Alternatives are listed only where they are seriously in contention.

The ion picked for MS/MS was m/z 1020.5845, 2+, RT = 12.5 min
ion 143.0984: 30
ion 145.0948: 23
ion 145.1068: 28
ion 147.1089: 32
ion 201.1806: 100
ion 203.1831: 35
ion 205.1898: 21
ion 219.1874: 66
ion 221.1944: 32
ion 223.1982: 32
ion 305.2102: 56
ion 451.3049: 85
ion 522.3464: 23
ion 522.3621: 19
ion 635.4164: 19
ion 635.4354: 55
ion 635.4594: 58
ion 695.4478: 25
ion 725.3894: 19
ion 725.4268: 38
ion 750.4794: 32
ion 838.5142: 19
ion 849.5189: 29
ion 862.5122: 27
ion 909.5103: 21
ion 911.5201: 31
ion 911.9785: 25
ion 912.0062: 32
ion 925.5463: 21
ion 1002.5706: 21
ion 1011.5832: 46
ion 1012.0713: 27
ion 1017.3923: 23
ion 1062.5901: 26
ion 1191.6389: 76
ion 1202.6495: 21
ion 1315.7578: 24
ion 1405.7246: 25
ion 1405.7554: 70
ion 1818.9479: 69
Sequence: K(+304.21)YELSHEVDLAK(+304.21) 75%; alternatively (+304.21)-KYELSHEVDLAK(+304.21) 10%
From protein: Legume lectin domain-containing protein (Ahy_A09g041451, A0A445BCT0) | Neutral mass: 2039.154 Da
Fragment ions for the leading candidate: [(522.3621, "y2"), (635.4354, "y3"), (750.4794, "y4"), (849.5189, "y5"), (1202.6495, "y8"), (1315.7578, "y9"), (725.4268, "b3"), (838.5142, "b4"), (925.5463, "b5"), (1062.5901, "b6"), (1191.6389, "b7"), (1405.7246, "b9"), (1011.5832, "precursor-H2O 2+"), (1012.0713, "precursor-NH3 2+")]

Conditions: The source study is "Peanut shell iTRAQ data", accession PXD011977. The sample was sourced from Arachis hypogaea. Sample details: run type: fraction series; material: shell; extract: high-pH reversed-phase peptide fraction; itraq channels: mixed treatment conditions. The proteins underwent trypsin digestion. Source instrument: TripleTOF 5600.